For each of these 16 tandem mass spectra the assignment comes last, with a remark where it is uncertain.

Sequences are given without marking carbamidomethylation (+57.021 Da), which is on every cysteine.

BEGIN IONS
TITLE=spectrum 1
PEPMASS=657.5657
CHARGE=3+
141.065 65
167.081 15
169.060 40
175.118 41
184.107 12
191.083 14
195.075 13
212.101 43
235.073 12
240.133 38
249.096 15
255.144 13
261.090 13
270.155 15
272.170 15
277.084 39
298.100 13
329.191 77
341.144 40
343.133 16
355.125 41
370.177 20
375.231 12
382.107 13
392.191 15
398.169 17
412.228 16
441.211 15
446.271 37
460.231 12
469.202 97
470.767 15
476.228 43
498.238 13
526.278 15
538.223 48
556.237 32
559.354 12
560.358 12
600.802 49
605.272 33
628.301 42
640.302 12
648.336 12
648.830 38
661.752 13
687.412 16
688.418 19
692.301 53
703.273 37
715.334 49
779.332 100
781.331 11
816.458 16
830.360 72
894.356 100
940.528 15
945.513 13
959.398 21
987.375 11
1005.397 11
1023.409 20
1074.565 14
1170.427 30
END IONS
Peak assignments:
894.356  y8
779.332  y7
469.202  b6-H3PO4
329.191  y3
830.360  y8-CH4SO
141.065  b2-H3PO4
692.301  y6
715.334  y7-CH4SO
212.101  b3-H3PO4
476.228  y4
628.301  y6-CH4SO
175.118  y1
341.144  b4-H3PO4
277.084  int(M[+15.9949]E)
703.273  b8-H3PO4
605.272  y5
556.237  b7-H3PO4
1170.427  y10
959.398  y9-CH4SO
1023.409  y9
398.169  b5-H3PO4
412.228  y4-CH4SO
272.170  y2
382.107  int(SM[+15.9949]M[+15.9949])
255.144  y2-NH3
235.073  int(SM[+15.9949])
1005.397  y9-H2O
Best match: AS[+79.9663]AEGASM[+15.9949]M[+15.9949]EDSSEM[+15.9949]GPR - fairly confident, 95%
PTMs: phosphorylation on S2, oxidation on M8, oxidation on M9 and oxidation on M15
Precursor error: +0.6 ppm
Residues whose order the peaks leave open: A1-M8

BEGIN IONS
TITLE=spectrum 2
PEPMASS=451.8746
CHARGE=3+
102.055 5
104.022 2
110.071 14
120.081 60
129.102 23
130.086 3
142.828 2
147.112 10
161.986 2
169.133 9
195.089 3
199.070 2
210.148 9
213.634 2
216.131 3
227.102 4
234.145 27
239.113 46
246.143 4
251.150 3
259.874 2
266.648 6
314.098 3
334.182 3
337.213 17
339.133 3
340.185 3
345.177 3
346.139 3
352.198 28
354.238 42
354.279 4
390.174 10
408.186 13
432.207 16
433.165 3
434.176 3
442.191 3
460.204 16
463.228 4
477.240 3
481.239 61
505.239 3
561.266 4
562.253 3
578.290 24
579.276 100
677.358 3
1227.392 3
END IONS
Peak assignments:
579.276  y5-H3PO4
481.239  b4
120.081  immonium F
239.113  b2
352.198  b3
234.145  y2
578.290  b5
129.102  y1-H2O
432.207  y4-H3PO4
110.071  immonium H
147.112  y1
102.055  immonium E
227.102  int(EP)
463.228  b4-H2O
130.086  y1-NH3
340.185  int(IEP)
345.177  y3-H2O
677.358  b6
477.240  int(HIEP)
216.131  y2-H2O
251.150  int(HI)
339.133  y5++
334.182  b3-H2O
Best match: THIEPVFS[+79.9663]ESK - fairly confident, 95%
PTMs: phosphorylation on S8
Precursor error: +0.5 ppm
Residues whose order the peaks leave open: T1-H2, F7-E9

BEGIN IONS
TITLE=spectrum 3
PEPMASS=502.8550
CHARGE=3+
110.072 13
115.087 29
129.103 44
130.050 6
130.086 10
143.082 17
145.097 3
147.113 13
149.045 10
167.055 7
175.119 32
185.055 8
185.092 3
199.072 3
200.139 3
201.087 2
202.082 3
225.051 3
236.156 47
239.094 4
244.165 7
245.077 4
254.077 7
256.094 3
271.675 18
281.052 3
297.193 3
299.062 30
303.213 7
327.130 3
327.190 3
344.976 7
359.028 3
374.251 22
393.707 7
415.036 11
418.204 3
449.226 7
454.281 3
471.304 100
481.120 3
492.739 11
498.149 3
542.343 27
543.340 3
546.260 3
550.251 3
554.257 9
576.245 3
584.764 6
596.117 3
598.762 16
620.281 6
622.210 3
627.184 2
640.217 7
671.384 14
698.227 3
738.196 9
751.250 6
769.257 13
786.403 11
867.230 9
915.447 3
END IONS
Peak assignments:
471.304  y4
236.156  y4++
175.119  y1
115.087  a2
542.343  y5
374.251  y3
271.675  y5++
143.082  b2
671.384  y6
786.403  y7
492.739  y9-H3PO4++
738.196  b7-H3PO4
449.226  y8-H2O++
303.213  y2
393.707  y7++
245.077  int(ED)
915.447  y8
454.281  y4-NH3
327.130  b4-H3PO4
327.190  y6-H2O++
543.340  y5 M+1
550.251  y10-H3PO4++
297.193  int(PAK)
200.139  int(AK)
201.087  int(EA)
Best match: AAS[+79.9663]DS[+79.9663]EDEAPAKR - confident, 99%
PTMs: phosphorylation on S3 and phosphorylation on S5
Precursor error: -0.3 ppm
Protein: Protein IWS1 homolog (iws1, Q505H7)
Organism: Xenopus tropicalis
Residues whose order the peaks leave open: S3-S5

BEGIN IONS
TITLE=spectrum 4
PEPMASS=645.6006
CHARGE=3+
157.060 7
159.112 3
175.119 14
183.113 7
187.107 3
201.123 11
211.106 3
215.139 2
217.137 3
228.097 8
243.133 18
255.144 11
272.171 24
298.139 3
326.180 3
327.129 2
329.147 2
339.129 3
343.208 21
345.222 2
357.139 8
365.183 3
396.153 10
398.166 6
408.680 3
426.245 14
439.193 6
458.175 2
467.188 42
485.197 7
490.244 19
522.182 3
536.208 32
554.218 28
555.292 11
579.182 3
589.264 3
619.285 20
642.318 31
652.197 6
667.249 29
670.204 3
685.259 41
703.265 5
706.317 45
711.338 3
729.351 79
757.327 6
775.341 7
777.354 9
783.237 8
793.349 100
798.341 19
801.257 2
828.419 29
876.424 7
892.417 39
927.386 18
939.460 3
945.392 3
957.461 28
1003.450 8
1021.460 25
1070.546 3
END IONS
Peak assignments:
793.349  y7
729.351  y7-CH4SO
706.317  y6
892.417  y8
642.318  y6-CH4SO
828.419  y8-CH4SO
957.461  y9-CH4SO
1021.460  y9
272.171  y2
343.208  y3
619.285  y5
490.244  y4
243.133  int(IE)
175.119  y1
426.245  y4-CH4SO
255.144  y2-NH3
555.292  y5-CH4SO
228.097  b3-H3PO4
1003.450  y9-H2O
357.139  b4-H3PO4
783.237  b8-H2O
157.060  b2-H3PO4
485.197  b6-H3PO4
775.341  y7-H2O
652.197  b7-H2O
703.265  b8-H3PO4
670.204  b7
945.392  b10-H3PO4
1070.546  y10-CH4SO
187.107  int(VS)
159.112  int(VS-CO)
326.180  y3-NH3
215.139  int(IE-CO)
329.147  int(AEGA)
Best match: SS[+79.9663]AEGASMIEVSSEM[+15.9949]APR - tentative, 60%; or S[+79.9663]SAEGASMIEVSSEM[+15.9949]APR - doubtful, 35%

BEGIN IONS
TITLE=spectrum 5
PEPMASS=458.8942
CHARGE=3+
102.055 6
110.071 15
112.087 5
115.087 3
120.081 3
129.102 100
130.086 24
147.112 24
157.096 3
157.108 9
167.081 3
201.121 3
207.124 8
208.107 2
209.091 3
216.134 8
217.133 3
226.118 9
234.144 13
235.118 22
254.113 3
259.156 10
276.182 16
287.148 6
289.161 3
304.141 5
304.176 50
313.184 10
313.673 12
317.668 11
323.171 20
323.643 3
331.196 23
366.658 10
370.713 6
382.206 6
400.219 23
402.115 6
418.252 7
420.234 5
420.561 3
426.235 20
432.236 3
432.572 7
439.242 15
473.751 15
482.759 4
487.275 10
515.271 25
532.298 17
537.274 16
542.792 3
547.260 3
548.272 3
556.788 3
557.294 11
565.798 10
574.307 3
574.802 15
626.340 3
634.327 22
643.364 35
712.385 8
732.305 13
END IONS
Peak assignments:
129.102  y1-H2O
304.176  b2
643.364  b5
515.271  b4
147.112  y1
130.086  y1-NH3
400.219  y4-H3PO4
331.196  y3
235.118  int(PH)
634.327  y6-H3PO4
426.235  precursor-H3PO4+++
537.274  y5-H3PO4
276.182  a2
473.751  b8-H3PO4++
439.242  b7++
110.071  immonium H
732.305  y6
234.144  y2
313.673  b5-NH3++
317.668  y6-H3PO4++
565.798  b10-H3PO4++
366.658  y6++
487.275  a4
313.184  y3-H2O
207.124  int(PH-CO)
216.134  y2-H2O
370.713  b6++
402.115  int(PHS[+79.9663])
287.148  b2-NH3
112.087  immonium R-NH3
626.340  b5-NH3
120.081  immonium F
217.133  y2-H2O M+1
574.307  int(PNKPH)
157.096  y3-H2O++
Best match: RFPNKPHS[+79.9663]PSK - confident, 99%
PTMs: phosphorylation on S8
Precursor error: +0.2 ppm
Residues whose order the peaks leave open: R1-F2, P3-N4

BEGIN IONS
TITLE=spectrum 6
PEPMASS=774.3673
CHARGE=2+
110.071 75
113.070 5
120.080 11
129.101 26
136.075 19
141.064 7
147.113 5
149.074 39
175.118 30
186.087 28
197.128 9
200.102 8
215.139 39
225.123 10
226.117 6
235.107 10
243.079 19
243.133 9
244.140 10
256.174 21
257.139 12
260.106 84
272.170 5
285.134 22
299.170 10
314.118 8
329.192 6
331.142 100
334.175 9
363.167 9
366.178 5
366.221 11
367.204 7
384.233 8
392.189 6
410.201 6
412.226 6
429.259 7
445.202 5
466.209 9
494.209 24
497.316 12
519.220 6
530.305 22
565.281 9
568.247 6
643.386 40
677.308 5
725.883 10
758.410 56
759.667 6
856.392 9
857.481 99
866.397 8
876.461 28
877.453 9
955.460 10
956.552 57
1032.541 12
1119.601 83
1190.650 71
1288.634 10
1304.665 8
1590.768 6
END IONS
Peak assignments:
331.142  b3
857.481  y8-H3PO4
260.106  b2
1119.601  y10-H3PO4
1190.650  y11-H3PO4
956.552  y9-H3PO4
758.410  y7-H3PO4
643.386  y6-H3PO4
215.139  int(IT)
175.118  y1
494.209  b4
530.305  y5-H3PO4
243.079  b2-NH3
136.075  immonium Y
244.140  y2-H3PO4
235.107  int(AY)
1288.634  y11
955.460  y8
856.392  y7
466.209  a4
334.175  int(AYV)
197.128  int(IT-H2O)
363.167  int(QAY)
314.118  b3-NH3
200.102  int(QA)
429.259  y4-H3PO4
Best match: MQAYVVDITGKS[+79.9663]R - fairly confident, 95%
PTMs: phosphorylation on S12
Precursor error: -0.9 ppm
Residues whose order the peaks leave open: M1-Q2, D7-S12

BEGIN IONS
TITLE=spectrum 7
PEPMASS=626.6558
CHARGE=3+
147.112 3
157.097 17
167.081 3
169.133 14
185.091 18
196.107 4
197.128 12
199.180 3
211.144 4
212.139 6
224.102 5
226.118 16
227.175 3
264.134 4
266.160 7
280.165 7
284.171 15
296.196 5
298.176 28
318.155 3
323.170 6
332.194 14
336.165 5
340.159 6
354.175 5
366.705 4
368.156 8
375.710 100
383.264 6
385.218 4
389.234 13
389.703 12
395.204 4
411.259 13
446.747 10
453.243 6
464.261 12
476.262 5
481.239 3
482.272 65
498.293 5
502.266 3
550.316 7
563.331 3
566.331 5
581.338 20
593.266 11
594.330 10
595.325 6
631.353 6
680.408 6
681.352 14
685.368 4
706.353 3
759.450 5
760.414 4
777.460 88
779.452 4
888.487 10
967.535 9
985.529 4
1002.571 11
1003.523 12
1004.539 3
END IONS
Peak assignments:
777.460  y7
482.272  y4
298.176  b3
581.338  y5
185.091  b2
157.097  a2
226.118  int(PQ)
284.171  y2
169.133  int(PV-CO)
681.352  b8-H3PO4
332.194  y6-NH3++
389.234  y7++
411.259  b4
464.261  y4-H2O
197.128  int(PV)
1003.523  b11-H3PO4
1002.571  y9
888.487  y8-NH3
266.160  y2-H2O
550.316  y10++
280.165  b3-H2O
323.170  int(PPQ)
680.408  y6
383.264  a4
631.353  int(PVVPTH)
498.293  b5
296.196  int(PVV)
336.165  int(PTH)
759.450  y7-H2O
385.218  y3
685.368  y14-H3PO4++
211.144  int(PL)
167.081  b2-H2O
563.331  y5-H2O
227.175  int(LL)
199.180  int(LL-CO)
1004.539  b11-H3PO4 M+1
147.112  y1
318.155  int(PTH-H2O)
Best match: SPLLSGGS[+79.9663]PPQPVVPTHK - fairly confident, 90%; or SPLLS[+79.9663]GGSPPQPVVPTHK - doubtful, 5%
PTMs: phosphorylation on S8
Precursor error: +0.4 ppm
Protein: Nucleoporin NUP35 (nup35, Q66IJ0)
Position in protein: 58-75
Organism: Xenopus tropicalis
Residues whose order the peaks leave open: S1-P2, G6-S8, P10-Q11

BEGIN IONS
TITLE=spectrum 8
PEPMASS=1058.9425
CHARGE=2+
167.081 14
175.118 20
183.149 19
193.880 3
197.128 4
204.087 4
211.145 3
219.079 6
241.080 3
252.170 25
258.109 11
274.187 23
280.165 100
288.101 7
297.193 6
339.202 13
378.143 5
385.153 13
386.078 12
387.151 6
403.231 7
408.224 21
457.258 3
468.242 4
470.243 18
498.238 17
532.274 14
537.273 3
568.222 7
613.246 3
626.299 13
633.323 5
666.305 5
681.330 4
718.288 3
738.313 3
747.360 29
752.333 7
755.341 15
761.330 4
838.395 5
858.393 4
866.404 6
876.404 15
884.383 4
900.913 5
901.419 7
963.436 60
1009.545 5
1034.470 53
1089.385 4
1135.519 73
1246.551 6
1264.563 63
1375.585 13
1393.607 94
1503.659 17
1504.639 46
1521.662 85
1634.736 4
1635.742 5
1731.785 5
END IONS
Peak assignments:
1393.607  y12
1521.662  y13
1135.519  y10
1264.563  y11
963.436  y8
1034.470  y9
1504.639  y13-NH3
747.360  y6
274.187  y2
175.118  y1
183.149  int(PI-CO)
1503.659  y13-H2O
498.238  b5-H3PO4
755.341  b7-H3PO4
876.404  y7
532.274  y4
385.153  b4-H3PO4
339.202  int(PIQ)
626.299  b6-H3PO4
1375.585  y12-H2O
386.078  b3
258.109  int(QE)
288.101  b3-H3PO4
901.419  y16-H3PO4++ M+1
403.231  y3
752.333  y13-H2O++
1246.551  y11-H2O
866.404  y15++
219.079  b2
387.151  int(QEE)
378.143  int(S[+79.9663]PI)
633.323  y5
1635.742  y14 M+1
1731.785  y15
900.913  y16-H3PO4++
468.242  int(PIQE)
1634.736  y14
858.393  y7-H2O
761.330  y13++
884.383  b8-H3PO4
211.145  int(PI)
Best match: SMS[+79.9663]PIQEETASENTEEVR - confident, 99%
PTMs: phosphorylation on S3
Precursor error: +1.7 ppm
Residues whose order the peaks leave open: S1-M2

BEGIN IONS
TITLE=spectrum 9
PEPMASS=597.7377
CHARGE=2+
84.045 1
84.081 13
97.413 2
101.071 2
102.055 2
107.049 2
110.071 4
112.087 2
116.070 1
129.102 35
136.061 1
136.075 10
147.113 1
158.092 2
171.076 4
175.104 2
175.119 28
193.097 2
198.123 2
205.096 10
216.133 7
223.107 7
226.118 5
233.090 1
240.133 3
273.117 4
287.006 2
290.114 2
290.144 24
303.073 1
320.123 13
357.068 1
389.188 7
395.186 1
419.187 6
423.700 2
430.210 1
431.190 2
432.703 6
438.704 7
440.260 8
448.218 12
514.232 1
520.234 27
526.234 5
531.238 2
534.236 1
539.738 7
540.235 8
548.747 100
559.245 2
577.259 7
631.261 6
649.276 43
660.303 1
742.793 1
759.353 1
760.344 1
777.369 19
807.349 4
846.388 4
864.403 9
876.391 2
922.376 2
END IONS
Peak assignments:
548.747  precursor-H3PO4++
649.276  y5
175.119  y1
520.234  y4
290.144  y2
777.369  y6
320.123  b3-H3PO4
84.081  immonium K-NH3
448.218  b4-H3PO4
136.075  immonium Y
864.403  y7
577.259  b5-H3PO4
389.188  y6++
216.133  int(SK)
432.703  y7++
419.187  y3
631.261  y5-H2O
846.388  y7-H2O
807.349  b7-H3PO4
273.117  y2-NH3
198.123  int(SK-H2O)
158.092  y1-NH3
112.087  immonium R-NH3
922.376  b8-H3PO4
102.055  immonium E
423.700  y7-H2O++
84.045  immonium E-H2O
303.073  a2
233.090  b2-H3PO4
759.353  y6-H2O
514.232  y8++
760.344  y6-NH3
Best match: S[+79.9663]YSKETEDR - confident, 99%
PTMs: phosphorylation on S1
Precursor error: +0.6 ppm
Residues whose order the peaks leave open: none

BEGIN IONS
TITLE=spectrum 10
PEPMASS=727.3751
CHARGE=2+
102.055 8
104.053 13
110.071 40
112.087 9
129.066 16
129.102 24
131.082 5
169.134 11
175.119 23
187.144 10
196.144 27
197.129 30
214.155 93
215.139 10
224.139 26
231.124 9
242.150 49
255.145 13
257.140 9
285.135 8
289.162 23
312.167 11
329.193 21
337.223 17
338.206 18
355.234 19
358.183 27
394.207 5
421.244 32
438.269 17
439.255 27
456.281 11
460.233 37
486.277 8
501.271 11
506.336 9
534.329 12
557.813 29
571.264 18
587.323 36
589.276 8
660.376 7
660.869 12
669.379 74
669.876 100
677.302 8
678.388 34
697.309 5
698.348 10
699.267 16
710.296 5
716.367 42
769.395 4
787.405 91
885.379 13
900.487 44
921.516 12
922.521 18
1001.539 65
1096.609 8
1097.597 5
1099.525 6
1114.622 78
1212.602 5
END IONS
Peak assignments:
214.155  a2
787.405  y7-H3PO4
1114.622  y10-H3PO4
1001.539  y9-H3PO4
242.150  b2
900.487  y8-H3PO4
716.367  y6-H3PO4
587.323  y5-H3PO4
678.388  precursor-H3PO4++
197.129  int(LT-H2O)
557.813  y10-H3PO4++
358.183  y3-H3PO4
439.255  b4-NH3
224.139  b2-H2O
289.162  y2
175.119  y1
355.234  b3
338.206  b3-NH3
438.269  b4-H2O
337.223  b3-H2O
885.379  y7
456.281  b4
501.271  y9-H3PO4++
187.144  int(LT-CO)
215.139  int(LT)
112.087  immonium R-NH3
486.277  y4-H3PO4
102.055  immonium E
394.207  y7-H3PO4++
1212.602  y10
Best match: QILTLAETKS[+79.9663]NR - confident, 98%
PTMs: phosphorylation on S10
Precursor error: +1.3 ppm
Residues whose order the peaks leave open: Q1-I2, A6-S10

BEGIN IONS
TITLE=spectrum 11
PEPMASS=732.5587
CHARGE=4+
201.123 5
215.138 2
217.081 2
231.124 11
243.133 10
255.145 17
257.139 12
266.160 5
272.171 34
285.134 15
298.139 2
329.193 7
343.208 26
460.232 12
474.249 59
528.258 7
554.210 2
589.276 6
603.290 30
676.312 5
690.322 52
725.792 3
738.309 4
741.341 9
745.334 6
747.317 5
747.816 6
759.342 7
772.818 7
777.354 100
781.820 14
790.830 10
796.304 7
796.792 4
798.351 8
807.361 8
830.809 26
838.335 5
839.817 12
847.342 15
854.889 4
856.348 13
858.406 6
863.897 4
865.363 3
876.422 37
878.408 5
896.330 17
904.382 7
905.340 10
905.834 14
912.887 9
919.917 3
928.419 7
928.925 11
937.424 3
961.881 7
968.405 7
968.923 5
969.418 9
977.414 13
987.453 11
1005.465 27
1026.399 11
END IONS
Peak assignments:
777.354  y7
474.249  y4
690.322  y6
876.422  y8
272.171  y2
603.290  y5
1005.465  y9
343.208  y3
830.809  b15-H2O++
255.145  y2-NH3
896.330  b16-H2O++
285.134  int(HF)
905.834  b16++ M+1
856.348  b16-H3PO4++
977.414  b18-H3PO4++
839.817  b15++
257.139  int(HF-CO)
1026.399  b18++
987.453  y9-H2O
243.133  int(IE)
905.340  b16++
790.830  b15-H3PO4++
912.887  b17-H3PO4++
528.258  b4
961.881  b17++
759.342  y7-H2O
796.304  b14++
747.816  b14-H3PO4++ M+1
858.406  y8-H2O
266.160  b2
747.317  b14-H3PO4++
796.792  b14++ M+1
217.081  int(SE)
215.138  int(IE-CO)
Best match: KHFDSTGRS[+79.9663]S[+79.9663]AEGASMIEVSSEMAPR - tentative, 50%; or KHFDS[+79.9663]T[+79.9663]GRSSAEGASMIEVSSEMAPR - doubtful, 20%; or KHFDS[+79.9663]TGRSS[+79.9663]AEGASMIEVSSEMAPR - doubtful, 10%; or KHFDS[+79.9663]TGRS[+79.9663]SAEGASMIEVSSEMAPR - doubtful, 5%

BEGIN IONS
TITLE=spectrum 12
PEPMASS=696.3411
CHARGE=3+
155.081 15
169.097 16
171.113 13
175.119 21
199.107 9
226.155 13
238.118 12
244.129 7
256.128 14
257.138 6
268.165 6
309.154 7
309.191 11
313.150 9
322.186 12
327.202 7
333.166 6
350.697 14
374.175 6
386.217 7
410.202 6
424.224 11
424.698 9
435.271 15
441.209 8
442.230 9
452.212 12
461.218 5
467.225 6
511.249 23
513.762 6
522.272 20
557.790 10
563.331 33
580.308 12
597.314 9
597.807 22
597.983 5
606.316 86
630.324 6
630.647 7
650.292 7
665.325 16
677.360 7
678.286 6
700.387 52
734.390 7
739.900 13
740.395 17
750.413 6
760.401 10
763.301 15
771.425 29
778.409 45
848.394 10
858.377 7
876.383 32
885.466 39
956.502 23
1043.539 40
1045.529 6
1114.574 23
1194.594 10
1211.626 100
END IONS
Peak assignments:
1211.626  y11
606.316  y11++
700.387  y5
778.409  b8-H3PO4
1043.539  y9
885.466  y7
563.331  y4
876.383  b8
771.425  y6
1114.574  y10
956.502  y8
511.249  b5-H3PO4
597.807  y11-NH3++
175.119  y1
522.272  y9++
740.395  y14++ M+1
665.325  b7-H3PO4
169.097  int(PA)
435.271  y3
763.301  b7
155.081  int(PG)
350.697  y5++
256.128  b5-H3PO4++
226.155  int(PK)
739.900  y14++
171.113  a2
322.186  y2
309.191  b3-H2O
848.394  a8
1194.594  y11-NH3
557.790  y10++
199.107  b2
442.230  b4
597.314  y11-H2O++
441.209  int(PASAN)
327.202  b3
858.377  b8-H2O
244.129  int(KD)
386.217  y6++
333.166  b7-H3PO4++
513.762  y9-NH3++
268.165  int(PGI)
Best match: TPKDS[+79.9663]PGIPASANAHQLFR - confident, 98%
PTMs: phosphorylation on S5
Precursor error: +0.8 ppm
Residues whose order the peaks leave open: T1-P2, P6-G7

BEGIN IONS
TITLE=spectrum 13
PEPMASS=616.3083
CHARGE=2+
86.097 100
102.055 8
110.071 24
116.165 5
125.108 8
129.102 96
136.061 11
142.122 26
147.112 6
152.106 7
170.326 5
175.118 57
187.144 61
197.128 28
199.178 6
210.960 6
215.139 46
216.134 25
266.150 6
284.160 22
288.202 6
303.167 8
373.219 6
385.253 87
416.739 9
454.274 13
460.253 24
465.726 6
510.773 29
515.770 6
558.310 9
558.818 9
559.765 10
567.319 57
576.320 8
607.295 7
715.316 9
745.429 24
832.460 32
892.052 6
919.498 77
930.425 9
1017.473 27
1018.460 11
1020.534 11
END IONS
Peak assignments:
86.097  immonium L/I
385.253  y3
919.498  y8-H3PO4
187.144  a2
175.118  y1
567.319  precursor-H3PO4++
215.139  b2
832.460  y7-H3PO4
510.773  y9-H3PO4++
197.128  b2-H2O
1017.473  y8
216.134  int(SK)
460.253  y8-H3PO4++
745.429  y6-H3PO4
284.160  b3-H2O
454.274  y4-H3PO4
1020.534  y9-H3PO4
1018.460  y8 M+1
559.765  y9++
715.316  y5
416.739  y7-H3PO4++
303.167  int(SSK)
607.295  precursor-H2O++
465.726  y7++
288.202  y2
373.219  y6-H3PO4++
Best match: LTSSKYS[+79.9663]PIR - confident, 99%
PTMs: phosphorylation on S7
Precursor error: +0.9 ppm
Residues whose order the peaks leave open: S4-K5, Y6-S7

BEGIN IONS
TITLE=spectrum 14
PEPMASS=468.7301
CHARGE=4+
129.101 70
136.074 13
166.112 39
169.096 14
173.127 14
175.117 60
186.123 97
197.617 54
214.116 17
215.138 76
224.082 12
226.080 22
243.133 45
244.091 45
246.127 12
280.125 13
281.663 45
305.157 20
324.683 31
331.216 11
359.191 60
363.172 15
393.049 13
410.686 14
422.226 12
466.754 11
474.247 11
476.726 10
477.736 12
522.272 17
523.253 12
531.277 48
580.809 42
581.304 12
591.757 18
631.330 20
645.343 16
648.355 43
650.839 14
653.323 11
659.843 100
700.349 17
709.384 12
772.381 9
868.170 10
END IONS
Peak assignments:
659.843  y12-H3PO4++
186.123  int(NV-CO)
215.138  a2
359.191  y6-H3PO4++
175.117  y1
531.277  y9-H3PO4++
244.091  int(EN)
243.133  b2
648.355  y5
580.809  y10-H3PO4++
166.112  y2++
324.683  y5++
226.080  int(EN-H2O)
631.330  y5-NH3
214.116  int(NV)
136.074  immonium Y
581.304  y10-H3PO4++ M+1
709.384  y13-H3PO4++
466.754  y8-H3PO4++
331.216  y2
474.247  int(PYGR)
Best match: IENVGTVESKS[+79.9663]PYGRR - fairly confident, 95%
PTMs: phosphorylation on S11
Precursor error: -1.4 ppm
Residues whose order the peaks leave open: I1-E2, N3-S11, P12-G14

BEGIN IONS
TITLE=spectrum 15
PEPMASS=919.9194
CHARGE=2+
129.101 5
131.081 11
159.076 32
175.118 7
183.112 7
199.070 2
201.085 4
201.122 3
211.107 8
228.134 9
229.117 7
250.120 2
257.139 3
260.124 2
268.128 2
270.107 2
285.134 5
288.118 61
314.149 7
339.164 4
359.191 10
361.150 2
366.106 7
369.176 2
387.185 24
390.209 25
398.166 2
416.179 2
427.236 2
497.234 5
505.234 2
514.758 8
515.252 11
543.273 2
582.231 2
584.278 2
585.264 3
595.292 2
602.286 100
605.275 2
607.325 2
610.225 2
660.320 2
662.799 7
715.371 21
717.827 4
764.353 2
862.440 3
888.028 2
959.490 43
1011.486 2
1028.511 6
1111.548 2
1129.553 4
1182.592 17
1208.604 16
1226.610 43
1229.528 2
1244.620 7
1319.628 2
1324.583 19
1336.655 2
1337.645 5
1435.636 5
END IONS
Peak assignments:
602.286  y5
288.118  b3
1226.610  y11-H3PO4
959.490  y8
159.076  b2
390.209  y3
387.185  b4
715.371  y6
1324.583  y11
131.081  a2
359.191  a4
228.134  int(VQ)
514.758  y9-H3PO4++
211.107  int(EV-H2O)
662.799  y11++
175.118  y1
366.106  int(PTS[+79.9663])
229.117  int(EV)
1028.511  y9-H3PO4
497.234  b5-H2O
1129.553  y10-H3PO4
717.827  y12-H2O++
201.085  int(AE)
201.122  int(EV-CO)
585.264  y5-NH3
862.440  y7
610.225  int(PTS[+79.9663]PF)
270.107  b3-H2O
584.278  y5-H2O
505.234  y4
260.124  a3
369.176  b4-H2O
Best match: SAEVQPTS[+79.9663]PFLPDTNR - confident, 98%
PTMs: phosphorylation on S8
Precursor error: -0.3 ppm
Residues whose order the peaks leave open: S1-A2, P6-S8, T14-N15

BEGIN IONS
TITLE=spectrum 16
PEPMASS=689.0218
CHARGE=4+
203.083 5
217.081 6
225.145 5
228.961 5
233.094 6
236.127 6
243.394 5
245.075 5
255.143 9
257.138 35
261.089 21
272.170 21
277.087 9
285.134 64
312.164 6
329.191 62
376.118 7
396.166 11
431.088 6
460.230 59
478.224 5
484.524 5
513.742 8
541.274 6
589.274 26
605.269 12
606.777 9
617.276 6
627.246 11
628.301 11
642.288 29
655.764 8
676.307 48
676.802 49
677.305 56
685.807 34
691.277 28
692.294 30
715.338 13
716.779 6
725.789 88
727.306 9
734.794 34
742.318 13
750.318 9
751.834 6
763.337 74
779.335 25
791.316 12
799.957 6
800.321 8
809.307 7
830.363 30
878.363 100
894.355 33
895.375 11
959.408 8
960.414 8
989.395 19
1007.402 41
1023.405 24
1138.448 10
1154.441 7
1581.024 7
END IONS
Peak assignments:
878.363  y8
725.789  b14-H2O++
763.337  y7
285.134  b2
329.191  y3
460.230  y4
676.307  y6
1007.402  y9
257.138  a2
685.807  b14-H3PO4++
734.794  b14++
894.355  y17++
642.288  b13-H3PO4++
691.277  b13++
589.274  y5
261.089  int(EM)
272.170  y2
989.395  y9-H2O
791.316  b15-H2O++
627.246  b11++
396.166  b3-H2O
277.087  int(M[+15.9949]E)
606.777  b12-H3PO4++
255.143  y2-NH3
655.764  b12++
513.742  b10-H3PO4++
800.321  b15++
1154.441  y10
217.081  int(SE)
312.164  y3-NH3
233.094  int(EM-CO)
478.224  b9-H3PO4++
245.075  int(ED)
Best match: HFES[+79.9663]TGRASAEGASMM[+15.9949]EDSSEMGPR - tentative, 55%; or HFESTGRAS[+79.9663]AEGASMM[+15.9949]EDSSEMGPR - doubtful, 15%; or HFES[+79.9663]TGRASAEGASM[+15.9949]MEDSSEMGPR - doubtful, 15%; or HFEST[+79.9663]GRASAEGASMM[+15.9949]EDSSEMGPR - doubtful, 15%

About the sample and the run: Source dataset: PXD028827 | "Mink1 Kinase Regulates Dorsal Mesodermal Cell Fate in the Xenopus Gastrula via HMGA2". Organism: Xenopus tropicalis. Instrument = LTQ Orbitrap Elite.